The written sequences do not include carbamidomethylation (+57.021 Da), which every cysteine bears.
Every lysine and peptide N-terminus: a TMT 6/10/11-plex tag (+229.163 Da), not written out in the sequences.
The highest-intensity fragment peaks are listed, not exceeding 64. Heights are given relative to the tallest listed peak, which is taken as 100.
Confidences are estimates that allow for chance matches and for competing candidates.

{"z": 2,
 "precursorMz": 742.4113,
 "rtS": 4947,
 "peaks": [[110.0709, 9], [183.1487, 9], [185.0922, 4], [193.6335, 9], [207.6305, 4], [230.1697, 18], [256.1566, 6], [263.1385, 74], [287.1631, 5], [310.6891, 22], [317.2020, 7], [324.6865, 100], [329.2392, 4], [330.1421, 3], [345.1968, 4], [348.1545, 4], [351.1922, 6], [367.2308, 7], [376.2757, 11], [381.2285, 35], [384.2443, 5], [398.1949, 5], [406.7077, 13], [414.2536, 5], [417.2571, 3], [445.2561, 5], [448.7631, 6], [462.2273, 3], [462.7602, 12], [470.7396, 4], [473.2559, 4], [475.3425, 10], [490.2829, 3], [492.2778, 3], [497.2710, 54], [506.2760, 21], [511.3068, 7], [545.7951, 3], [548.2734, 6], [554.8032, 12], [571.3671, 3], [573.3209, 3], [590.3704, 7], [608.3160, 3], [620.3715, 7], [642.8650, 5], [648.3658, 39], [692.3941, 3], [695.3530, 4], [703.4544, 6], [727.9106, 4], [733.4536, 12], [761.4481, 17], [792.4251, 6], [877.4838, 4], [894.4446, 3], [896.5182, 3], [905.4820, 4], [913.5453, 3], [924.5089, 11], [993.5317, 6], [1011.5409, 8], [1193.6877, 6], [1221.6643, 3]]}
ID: SPPHIYSPIPF
Chance of being right: 99%
Mods: only the fixed ones | Formula: C70[13C]4H107N14[15N]O17 | Calculated mass: 1482.8074 Da | Intensity explained: 55% | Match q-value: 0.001 | Protein: Lanosterol 14-alpha demethylase (Cyp51a1, Q8K0C4) | Precursor neutral mass: 1482.808 Da
Peaks accounted for:
110.0709  imm(H)
185.0922  SP internal
230.1697  intact tag
263.1385  y2
317.2020  b1
330.1421  YSP-18 internal
348.1545  YSP internal
381.2285  b5(2+)
414.2536  b2
445.2561  PPHI internal
462.7602  b6(2+)
497.2710  b7-18(2+)
506.2760  b7(2+)
511.3068  b3
545.7951  b8-18(2+)
554.8032  b8(2+)
608.3160  PPHIY internal
620.3715  a4
648.3658  b4
695.3530  PPHIYS internal
733.4536  a5
761.4481  b5
896.5182  a6
924.5089  b6
993.5317  b7-18
1011.5409  b7

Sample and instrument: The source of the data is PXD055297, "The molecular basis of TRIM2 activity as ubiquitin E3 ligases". The study's record names Homo sapiens and Mus musculus. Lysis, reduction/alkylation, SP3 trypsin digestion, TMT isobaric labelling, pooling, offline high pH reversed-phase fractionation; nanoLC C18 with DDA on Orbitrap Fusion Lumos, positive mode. Sample conditions: method: TMT isobaric labelling, high pH reversed-phase fractionation, nanoLC-MS/MS DDA; fraction: fraction 3. The proteins had been digested by trypsin. The peptide ions were fragmented by HCD.